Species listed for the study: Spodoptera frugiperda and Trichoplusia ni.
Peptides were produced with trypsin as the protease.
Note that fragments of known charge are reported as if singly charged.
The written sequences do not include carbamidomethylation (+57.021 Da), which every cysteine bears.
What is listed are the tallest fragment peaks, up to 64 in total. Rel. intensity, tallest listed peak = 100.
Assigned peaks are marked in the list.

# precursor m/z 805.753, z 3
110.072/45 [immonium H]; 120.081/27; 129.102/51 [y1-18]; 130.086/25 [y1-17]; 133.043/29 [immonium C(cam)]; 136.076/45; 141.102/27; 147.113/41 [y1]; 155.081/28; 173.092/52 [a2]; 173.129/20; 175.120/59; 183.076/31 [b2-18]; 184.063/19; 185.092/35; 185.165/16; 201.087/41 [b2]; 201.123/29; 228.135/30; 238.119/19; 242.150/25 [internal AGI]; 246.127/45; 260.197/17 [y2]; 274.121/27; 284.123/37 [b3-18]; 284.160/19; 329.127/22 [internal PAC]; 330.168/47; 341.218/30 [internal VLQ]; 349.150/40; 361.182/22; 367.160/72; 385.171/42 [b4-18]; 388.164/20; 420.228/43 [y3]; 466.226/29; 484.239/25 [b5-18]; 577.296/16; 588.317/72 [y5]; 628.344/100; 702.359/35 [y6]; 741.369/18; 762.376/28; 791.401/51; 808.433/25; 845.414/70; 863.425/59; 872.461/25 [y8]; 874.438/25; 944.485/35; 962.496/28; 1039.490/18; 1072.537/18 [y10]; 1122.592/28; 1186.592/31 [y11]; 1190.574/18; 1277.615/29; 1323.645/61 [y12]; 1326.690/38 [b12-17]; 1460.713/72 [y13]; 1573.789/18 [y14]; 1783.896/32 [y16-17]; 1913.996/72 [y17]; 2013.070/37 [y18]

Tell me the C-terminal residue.
K, that is, lysine.

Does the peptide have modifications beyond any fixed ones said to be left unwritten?
No, none to report.

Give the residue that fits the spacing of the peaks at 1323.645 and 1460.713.
The spacing comes out at 137.068. That corresponds to histidine (H), residue mass 137.059.

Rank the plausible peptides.
EATTVLQVIHHNEAGINPACLK
Confidence: 0.99

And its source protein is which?
Translin (LOC118279728, A0A2H1WHR0, Spodoptera frugiperda), residues 41 to 62.